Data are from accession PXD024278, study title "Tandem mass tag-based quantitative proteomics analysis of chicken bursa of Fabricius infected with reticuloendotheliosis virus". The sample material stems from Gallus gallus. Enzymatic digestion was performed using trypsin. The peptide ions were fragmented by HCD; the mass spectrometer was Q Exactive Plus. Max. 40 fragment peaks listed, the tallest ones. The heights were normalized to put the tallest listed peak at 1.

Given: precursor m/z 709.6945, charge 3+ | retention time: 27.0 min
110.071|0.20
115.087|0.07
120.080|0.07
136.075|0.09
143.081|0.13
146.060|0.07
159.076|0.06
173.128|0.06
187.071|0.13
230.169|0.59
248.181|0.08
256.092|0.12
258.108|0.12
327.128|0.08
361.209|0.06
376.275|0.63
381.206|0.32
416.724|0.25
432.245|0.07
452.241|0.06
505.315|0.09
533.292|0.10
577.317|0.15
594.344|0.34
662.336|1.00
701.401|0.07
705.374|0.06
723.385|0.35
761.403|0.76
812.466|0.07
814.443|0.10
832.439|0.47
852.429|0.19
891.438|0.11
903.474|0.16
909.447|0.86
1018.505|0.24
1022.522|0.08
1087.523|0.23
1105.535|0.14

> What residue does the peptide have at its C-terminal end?
The residue is lysine (K).

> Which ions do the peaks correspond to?
376.275 -> y1 +K(tmt) | 594.344 -> y2 +W(diox) | 723.385 -> y3 +E | 852.429 -> y4 +E | 909.447 -> y5 +G | 1022.522 -> y6 +L | 361.209 -> b1 +(tmt)-M | 432.245 -> b2 +A | 533.292 -> b3 +T | 662.336 -> b4 +E | 761.403 -> b5 +V | 832.439 -> b6 +A | 903.474 -> b7 +A | 1018.505 -> b8 +D | 1105.535 -> b9 +S | 577.317 -> y2-NH3 | 705.374 -> y3-H2O | 891.438 -> y5-H2O | 1087.523 -> b9-H2O | 115.087 -> internal-AA-CO | 143.081 -> internal-AA | 159.076 -> internal-AD-CO | 187.071 -> internal-AD | 258.108 -> internal-AAD | 230.169 -> tag ion

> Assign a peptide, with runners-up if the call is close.
(tmt)-MATEVAADSLGEEW(diox)K(tmt), 0.90

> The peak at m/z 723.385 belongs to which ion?
Peak m/z 723.385 -> y3: the last 3 residues (EWK), charge 1+.